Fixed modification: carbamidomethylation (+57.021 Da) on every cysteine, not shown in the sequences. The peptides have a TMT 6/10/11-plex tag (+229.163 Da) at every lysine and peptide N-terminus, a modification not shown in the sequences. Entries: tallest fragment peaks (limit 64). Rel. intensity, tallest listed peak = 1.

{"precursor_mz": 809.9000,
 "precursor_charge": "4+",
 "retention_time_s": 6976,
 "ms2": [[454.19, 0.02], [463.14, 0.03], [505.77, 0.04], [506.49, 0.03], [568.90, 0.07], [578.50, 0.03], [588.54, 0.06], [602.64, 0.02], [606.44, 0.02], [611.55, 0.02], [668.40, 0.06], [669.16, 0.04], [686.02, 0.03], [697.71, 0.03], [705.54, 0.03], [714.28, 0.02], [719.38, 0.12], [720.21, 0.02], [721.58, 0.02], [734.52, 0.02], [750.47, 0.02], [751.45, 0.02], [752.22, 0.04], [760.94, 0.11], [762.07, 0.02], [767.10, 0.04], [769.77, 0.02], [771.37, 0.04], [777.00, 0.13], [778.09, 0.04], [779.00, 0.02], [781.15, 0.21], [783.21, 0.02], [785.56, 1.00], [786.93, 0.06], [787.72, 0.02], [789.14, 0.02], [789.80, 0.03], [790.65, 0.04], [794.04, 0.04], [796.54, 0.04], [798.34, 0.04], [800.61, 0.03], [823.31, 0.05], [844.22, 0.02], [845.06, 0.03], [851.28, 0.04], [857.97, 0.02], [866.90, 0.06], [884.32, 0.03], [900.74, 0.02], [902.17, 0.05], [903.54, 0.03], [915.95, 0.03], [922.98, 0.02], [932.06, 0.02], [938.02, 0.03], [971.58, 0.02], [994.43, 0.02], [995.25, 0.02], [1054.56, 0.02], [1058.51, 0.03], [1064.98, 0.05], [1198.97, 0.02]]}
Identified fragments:
b3 606.44
b4 719.38
b4 13C 720.21
prec-H3PO4^4 785.56
b7 1058.51
b18-H3PO4^2 1064.98
Sequence: VYNIPLENYASGSDHLGS(ph)HERPDK
Estimated confidence: highly likely, 90%
Next best: VYNIPLENYASGS(ph)DHLGSHERPDK (less likely, 5%)
Molecular formula: C133[13C]8H217N36[15N]2O47P
Calculated monoisotopic mass: 3235.5705 Da
Precursor mass error: +0.1 ppm
Measured neutral mass: 3235.571 Da

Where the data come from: Species sampled: Mus musculus. Experimental condition: material: striatum; treatment: L-DOPA; extract: phosphopeptide enrichment (Fe-NTA). The protein sample was treated with trypsin for digestion. For these measurements the instrument was Orbitrap Fusion and fragmentation was done by CID. Fragment m/z values are accurate only to about 0.5.